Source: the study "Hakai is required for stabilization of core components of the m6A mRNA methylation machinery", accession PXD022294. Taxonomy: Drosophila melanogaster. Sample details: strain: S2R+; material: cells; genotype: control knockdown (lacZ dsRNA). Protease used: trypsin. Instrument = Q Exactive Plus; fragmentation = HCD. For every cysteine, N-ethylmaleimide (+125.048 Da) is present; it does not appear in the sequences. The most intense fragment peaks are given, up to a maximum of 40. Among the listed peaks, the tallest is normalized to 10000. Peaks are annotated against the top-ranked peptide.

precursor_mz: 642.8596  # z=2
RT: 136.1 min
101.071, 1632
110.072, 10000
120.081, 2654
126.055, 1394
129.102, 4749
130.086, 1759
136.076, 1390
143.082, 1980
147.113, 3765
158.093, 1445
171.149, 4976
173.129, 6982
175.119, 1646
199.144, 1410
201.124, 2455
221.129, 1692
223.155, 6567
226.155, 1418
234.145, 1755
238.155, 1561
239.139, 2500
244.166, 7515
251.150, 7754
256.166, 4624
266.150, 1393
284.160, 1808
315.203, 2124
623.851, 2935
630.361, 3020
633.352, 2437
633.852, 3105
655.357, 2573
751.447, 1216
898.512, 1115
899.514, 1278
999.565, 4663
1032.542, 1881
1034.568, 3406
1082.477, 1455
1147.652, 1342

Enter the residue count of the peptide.
Peptide length = 10 residues.

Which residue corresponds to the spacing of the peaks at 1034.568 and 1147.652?
The residue matching the gap of 113.084 is leucine or isoleucine (L/I), residue mass 113.084.

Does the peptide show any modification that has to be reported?
Negative.

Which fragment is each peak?
Q immonium = 101.071, H immonium = 110.072, y(1)-H2O = 129.102, y(1)-NH3 = 130.086, Y immonium = 136.076, y(1) = 147.113, a(2) = 223.155, y(2) = 234.145, b(2) = 251.150, y(5) = 630.361, parent-H2O 2+ = 633.852, b(5) = 655.357, y(8) = 1034.568, y(9) = 1147.652

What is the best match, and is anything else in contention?
HLYLQPWLSK
Estimated confidence: near certain, 99%